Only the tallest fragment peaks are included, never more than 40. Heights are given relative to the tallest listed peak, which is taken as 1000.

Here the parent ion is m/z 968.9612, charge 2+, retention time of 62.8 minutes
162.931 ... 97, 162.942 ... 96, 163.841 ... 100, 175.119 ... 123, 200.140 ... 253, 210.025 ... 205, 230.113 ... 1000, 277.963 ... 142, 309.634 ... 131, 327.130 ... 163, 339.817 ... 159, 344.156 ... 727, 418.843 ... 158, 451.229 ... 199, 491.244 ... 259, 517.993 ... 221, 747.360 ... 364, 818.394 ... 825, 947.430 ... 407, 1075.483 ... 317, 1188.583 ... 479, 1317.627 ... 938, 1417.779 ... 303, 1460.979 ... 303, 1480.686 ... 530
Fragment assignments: 175.119 -> y1, 491.244 -> y4, 747.360 -> y7, 818.394 -> y8, 947.430 -> y9, 1075.483 -> y10, 1188.583 -> y11, 1317.627 -> y12, 1480.686 -> y13, 230.113 -> b2, 344.156 -> b3, 327.130 -> b3-NH3
Possible identities:
1. TQNIYELQEAGAQGVC[Carbamidomethyl]R (secure)
Formula: C80H129N25O29S; Monoisotopic mass: 1935.9109 Da; Error: -1.6 ppm; Matched intensity: 72%; Bond coverage: 11 of 16; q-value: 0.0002; Precursor neutral mass: 1935.908 Da; Order not fixed by the main ion series: T1-Q2, G11-Q13, G14-C16

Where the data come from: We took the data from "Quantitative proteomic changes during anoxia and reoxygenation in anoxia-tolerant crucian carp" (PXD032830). Cleavage enzyme: trypsin. Instrument used: Q Exactive.